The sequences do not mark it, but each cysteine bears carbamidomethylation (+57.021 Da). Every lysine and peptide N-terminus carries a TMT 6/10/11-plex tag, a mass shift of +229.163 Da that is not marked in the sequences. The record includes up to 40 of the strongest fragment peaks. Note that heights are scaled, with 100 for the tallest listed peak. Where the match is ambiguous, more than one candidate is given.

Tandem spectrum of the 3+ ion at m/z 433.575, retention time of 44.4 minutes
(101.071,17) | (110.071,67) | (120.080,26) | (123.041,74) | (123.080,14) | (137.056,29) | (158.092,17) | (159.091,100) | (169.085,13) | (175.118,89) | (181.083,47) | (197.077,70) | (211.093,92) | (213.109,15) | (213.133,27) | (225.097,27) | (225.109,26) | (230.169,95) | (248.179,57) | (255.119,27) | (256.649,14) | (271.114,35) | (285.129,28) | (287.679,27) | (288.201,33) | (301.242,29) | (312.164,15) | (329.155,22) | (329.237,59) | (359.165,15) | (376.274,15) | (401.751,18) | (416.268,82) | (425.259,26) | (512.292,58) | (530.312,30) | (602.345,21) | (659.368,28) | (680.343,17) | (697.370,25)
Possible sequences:
- VSWGQSHLR	99%
Calculated mass: 1297.7094 Da | Matched intensity: 55% | Cleavages seen: 8 of 8 | Protein: tRNA (34-2'-O)-methyltransferase regulator WDR6 (Wdr6, Q99ME2) | Protein's organism: Mus musculus
Annotated peaks:
- immonium W, 159.091
- tag ion, 230.169
- y1, 175.118
- b2, 416.268
- immonium H, 110.071
- b1, 329.237
- y4, 512.292
- y2, 288.201
- a1, 301.242
- b4, 659.368
- int. SH, 225.097
- y3++, 213.133
- y3, 425.259
- y6, 697.370
- b3, 602.345
- immonium Q, 101.071
- y6-NH3, 680.343
- y1-NH3, 158.092
- y5-NH3++, 312.164
- y4++, 256.649

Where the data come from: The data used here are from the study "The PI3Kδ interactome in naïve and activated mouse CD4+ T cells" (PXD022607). The sample analysed here came from Mus musculus. Protease used: trypsin. For these measurements the instrument was Q Exactive Plus and fragmentation was done by HCD.